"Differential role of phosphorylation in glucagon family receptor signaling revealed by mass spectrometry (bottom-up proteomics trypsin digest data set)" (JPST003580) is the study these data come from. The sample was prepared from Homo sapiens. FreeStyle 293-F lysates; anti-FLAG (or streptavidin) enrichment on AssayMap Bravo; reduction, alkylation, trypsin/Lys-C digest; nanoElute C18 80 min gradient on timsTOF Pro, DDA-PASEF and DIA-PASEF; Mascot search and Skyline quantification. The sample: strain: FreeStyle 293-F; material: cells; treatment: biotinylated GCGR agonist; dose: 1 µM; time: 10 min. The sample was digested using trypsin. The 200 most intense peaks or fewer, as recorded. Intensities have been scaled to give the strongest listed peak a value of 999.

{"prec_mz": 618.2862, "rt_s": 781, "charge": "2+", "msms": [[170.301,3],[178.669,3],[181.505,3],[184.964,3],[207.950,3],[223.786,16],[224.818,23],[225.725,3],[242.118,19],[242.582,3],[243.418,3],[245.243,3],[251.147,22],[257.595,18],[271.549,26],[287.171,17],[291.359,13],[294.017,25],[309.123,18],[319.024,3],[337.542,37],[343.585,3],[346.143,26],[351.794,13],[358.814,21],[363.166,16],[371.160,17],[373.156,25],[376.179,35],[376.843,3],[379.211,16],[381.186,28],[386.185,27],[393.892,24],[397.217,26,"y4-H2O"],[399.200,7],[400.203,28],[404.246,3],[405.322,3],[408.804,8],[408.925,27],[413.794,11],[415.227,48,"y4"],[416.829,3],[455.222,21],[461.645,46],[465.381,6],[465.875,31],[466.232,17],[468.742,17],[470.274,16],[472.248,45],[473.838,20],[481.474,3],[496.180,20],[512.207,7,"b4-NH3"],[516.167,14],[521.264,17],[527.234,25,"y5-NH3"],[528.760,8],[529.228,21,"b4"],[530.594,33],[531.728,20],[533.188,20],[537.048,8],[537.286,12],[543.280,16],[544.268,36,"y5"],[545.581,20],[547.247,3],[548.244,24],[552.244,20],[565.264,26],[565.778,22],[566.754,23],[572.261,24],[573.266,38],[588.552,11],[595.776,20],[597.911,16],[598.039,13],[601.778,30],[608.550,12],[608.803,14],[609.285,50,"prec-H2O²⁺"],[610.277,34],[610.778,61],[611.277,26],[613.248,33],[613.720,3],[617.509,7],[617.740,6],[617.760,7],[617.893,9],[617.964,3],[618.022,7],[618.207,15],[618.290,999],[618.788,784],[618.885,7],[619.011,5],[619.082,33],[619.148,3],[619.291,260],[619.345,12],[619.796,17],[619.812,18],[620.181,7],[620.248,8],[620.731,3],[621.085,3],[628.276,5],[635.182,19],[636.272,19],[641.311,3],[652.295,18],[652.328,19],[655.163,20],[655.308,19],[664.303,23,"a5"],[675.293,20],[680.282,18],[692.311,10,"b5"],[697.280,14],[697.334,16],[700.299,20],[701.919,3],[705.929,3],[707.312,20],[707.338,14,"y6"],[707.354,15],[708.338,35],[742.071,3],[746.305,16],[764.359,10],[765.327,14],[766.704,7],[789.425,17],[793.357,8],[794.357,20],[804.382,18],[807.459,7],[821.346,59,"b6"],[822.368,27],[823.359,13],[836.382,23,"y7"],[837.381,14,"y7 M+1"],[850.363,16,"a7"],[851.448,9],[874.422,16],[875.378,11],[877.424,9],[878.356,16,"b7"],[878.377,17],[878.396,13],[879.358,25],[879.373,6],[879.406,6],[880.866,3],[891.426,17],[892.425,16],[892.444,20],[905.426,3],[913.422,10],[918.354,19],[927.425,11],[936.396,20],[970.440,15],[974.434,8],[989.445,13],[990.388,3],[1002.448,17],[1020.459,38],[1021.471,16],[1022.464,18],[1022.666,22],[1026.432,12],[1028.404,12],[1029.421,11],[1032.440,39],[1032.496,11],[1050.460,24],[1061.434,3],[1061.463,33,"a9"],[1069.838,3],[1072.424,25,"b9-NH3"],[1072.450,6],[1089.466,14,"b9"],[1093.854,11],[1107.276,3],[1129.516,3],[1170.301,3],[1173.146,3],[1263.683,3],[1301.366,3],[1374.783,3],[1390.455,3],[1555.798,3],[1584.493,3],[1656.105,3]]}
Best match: (cam)-GREEYEGPNK - speculative, 20% or GRE(cam)EYEGPNK - speculative, 5%
Observed mass: 1234.558 Da